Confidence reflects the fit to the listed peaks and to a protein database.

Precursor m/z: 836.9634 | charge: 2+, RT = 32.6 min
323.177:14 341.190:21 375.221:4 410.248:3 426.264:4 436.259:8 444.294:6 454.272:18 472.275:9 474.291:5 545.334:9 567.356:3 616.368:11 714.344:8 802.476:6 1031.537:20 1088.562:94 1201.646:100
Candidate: GVTTIIGGGDSVAAVEKV
Match probability: 0.90
Other possibilities: none in contention
Modified residues: none | Intensity explained: 81% | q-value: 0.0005 | Order not shown by the fragments: G1-I5, G8-D10, S11-V12, E16-V18
Peak annotations:
323.177 14 none
341.190 21 none
375.221 4 y3
410.248 3 none
426.264 4 none
436.259 8 none
444.294 6 none
454.272 18 b5-H2O
472.275 9 b5
474.291 5 y4
545.334 9 y5
567.356 3 b6-H2O
616.368 11 y6
714.344 8 none
802.476 6 y8
1031.537 20 y11
1088.562 94 y12
1201.646 100 y13

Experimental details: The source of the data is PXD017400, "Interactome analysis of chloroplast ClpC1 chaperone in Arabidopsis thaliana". Sampled organism(s): Arabidopsis thaliana. Sample details: material: rosette leaf, StrepTactin affinity eluate. The digesting enzyme was trypsin. Data were collected on Q Exactive.